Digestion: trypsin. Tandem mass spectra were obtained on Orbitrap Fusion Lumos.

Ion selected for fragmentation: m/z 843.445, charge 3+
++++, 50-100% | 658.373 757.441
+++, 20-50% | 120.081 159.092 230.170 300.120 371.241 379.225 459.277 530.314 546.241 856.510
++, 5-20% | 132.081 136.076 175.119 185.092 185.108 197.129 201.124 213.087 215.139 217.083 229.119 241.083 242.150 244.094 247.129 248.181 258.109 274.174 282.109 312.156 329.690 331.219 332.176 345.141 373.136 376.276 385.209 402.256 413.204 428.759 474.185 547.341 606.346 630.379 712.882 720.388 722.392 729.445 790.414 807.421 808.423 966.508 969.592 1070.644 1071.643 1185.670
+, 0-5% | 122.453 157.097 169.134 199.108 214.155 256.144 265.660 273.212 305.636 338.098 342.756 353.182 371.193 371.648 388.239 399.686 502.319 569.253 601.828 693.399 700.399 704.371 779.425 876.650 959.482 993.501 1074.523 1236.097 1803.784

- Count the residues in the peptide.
  The peptide has 21 residues.

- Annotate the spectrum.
  159.092 (imm W), 229.119 (y2-18), 230.170 (tag ion), 247.129 (y2), 282.109 (internal PSD-18), 300.120 (internal PSD), 331.219 (b1), 345.141 (internal TDQ), 353.182 (internal QEL-18), 371.193 (internal QEL), 373.136 (internal DQE), 402.256 (b2), 413.204 (internal PSDL), 459.277 (b3), 474.185 (internal TDQE), 502.319 (a4), 530.314 (b4), 546.241 (y5), 630.379 (a5), 658.373 (b5), 729.445 (a6), 757.441 (b6), 856.510 (b7), 969.592 (b8), 1070.644 (b9), 1071.643 (b9 iso1), 1185.670 (b10)

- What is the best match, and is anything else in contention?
  [TMT6plex]-TAGAQVVLTDQELQLWPSDLD
Assignment confidence: 0.99
Competing matches: nothing close

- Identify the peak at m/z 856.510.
  m/z 856.510 is due to b7, that is, the first 7 residues (TAGAQVV), charge 1+.

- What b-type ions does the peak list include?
  b1, b2, b3, b4, b5, b6, b7, b8, b9 and b10.

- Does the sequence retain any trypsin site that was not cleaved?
  No.

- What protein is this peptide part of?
  2',3'-cyclic-nucleotide 3'-phosphodiesterase (Cnp, P16330), residues 294 to 314.